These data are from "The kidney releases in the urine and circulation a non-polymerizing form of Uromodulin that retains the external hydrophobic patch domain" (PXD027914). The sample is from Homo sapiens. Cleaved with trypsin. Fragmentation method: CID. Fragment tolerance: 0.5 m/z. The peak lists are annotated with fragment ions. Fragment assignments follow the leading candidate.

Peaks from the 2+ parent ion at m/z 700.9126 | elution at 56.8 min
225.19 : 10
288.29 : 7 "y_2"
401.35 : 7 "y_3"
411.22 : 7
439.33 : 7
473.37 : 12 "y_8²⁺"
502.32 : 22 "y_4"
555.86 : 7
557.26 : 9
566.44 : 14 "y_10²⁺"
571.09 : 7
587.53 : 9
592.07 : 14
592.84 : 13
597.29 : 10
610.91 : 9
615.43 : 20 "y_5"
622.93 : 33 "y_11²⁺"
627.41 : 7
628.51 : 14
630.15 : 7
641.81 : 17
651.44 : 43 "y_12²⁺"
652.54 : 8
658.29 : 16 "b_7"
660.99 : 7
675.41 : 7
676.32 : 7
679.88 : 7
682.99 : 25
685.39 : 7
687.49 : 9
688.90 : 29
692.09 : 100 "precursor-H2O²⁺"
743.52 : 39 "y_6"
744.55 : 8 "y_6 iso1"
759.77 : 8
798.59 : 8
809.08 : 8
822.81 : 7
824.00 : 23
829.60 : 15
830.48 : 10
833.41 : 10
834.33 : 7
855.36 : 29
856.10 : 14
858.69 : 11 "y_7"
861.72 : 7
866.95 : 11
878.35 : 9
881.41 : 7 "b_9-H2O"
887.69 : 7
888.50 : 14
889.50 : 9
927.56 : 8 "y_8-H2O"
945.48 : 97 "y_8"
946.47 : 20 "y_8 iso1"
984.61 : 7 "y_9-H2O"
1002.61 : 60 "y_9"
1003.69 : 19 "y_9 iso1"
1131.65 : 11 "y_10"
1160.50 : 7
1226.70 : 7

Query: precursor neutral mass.
1399.811 Da, obtained as 2 × (m/z − 1.00728).

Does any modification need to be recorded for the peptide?
No.

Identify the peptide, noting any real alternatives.
VGLEGSDKLTILR (near certain, 99%)